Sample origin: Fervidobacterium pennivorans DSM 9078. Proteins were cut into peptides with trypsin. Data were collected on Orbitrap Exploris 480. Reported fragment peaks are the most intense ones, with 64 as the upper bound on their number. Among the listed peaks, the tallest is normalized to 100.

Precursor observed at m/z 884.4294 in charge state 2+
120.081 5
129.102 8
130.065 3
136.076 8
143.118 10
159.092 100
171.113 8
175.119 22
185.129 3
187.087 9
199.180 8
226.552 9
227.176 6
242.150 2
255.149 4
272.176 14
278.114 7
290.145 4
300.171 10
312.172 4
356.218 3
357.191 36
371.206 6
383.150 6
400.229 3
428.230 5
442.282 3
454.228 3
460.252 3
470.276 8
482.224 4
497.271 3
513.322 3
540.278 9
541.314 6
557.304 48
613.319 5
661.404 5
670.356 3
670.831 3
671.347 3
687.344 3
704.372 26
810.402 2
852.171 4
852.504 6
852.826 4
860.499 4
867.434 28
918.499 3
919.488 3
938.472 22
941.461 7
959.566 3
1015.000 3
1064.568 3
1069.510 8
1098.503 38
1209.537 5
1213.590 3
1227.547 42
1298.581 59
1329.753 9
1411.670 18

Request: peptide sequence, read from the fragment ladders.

The neutral mass of the precursor (m/z 884.4294, 2+) is 1766.844 Da.

Stepping through the y ions from the C-terminus, beginning from water plus a proton (19.018):
y1 175.119: +156.101 = R
y2 290.145: +115.026 = D
y4 460.252: +170.107 = tentatively A + V, or G + L/I, order unknown
y5 557.304: +97.052 = P
y6 704.372: +147.068 = F
y7 867.434: +163.062 = Y
y8 938.472: +71.038 = A
y9 1098.503: +160.031 = C(+57.02)
y10 1227.547: +129.044 = E
y11 1298.581: +71.034 = A
y12 1411.670: +113.089 = L/I
Remainder from the last y ion to MH+: 356.18 = a gap (residues unknown)

We read the b series from the N-terminus, starting from a proton (1.007):
b2 171.113: +170.106 = tentatively A + V, or G + L/I, order unknown
b3 357.191: +186.078 = W
b4 470.276: +113.085 = L/I
b5 541.314: +71.038 = A
b6 670.356: +129.042 = E

Putting the steps together: [gap 170.106]WLAEC[Carbamidomethyl]AYFP[gap 170.107]DR. This is not a full sequence. Mass does not tell L from I, so L stands for either.

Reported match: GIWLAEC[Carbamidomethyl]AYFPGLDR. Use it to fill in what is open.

170.106 = GI (calculated 170.106)
170.107 = GL (calculated 170.106)
The whole peptide comes to 1766.845 Da, against 1766.844 measured.

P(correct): 99%
Fragment ions: 159.092 [immonium W], 1298.581 [y(11)], 557.304 [y(5)], 1227.547 [y(10)], 1098.503 [y(9)], 357.191 [b(3)], 867.434 [y(7)], 704.372 [y(6)], 175.119 [y(1)], 938.472 [y(8)], 1411.670 [y(12)], 272.176 [internal IW-CO], 300.171 [internal IW], 143.118 [a(2)], 540.278 [y(5)-NH3], 171.113 [b(2)], 136.076 [immonium Y], 470.276 [b(4)], 541.314 [b(5)], 371.206 [internal WLA], 120.081 [immonium F], 1209.537 [y(10)-H2O], 290.145 [y(2)], 513.322 [a(5)], 670.356 [b(6)], 687.344 [y(6)-NH3], 460.252 [y(4)], 185.129 [internal LA], 442.282 [a(4)]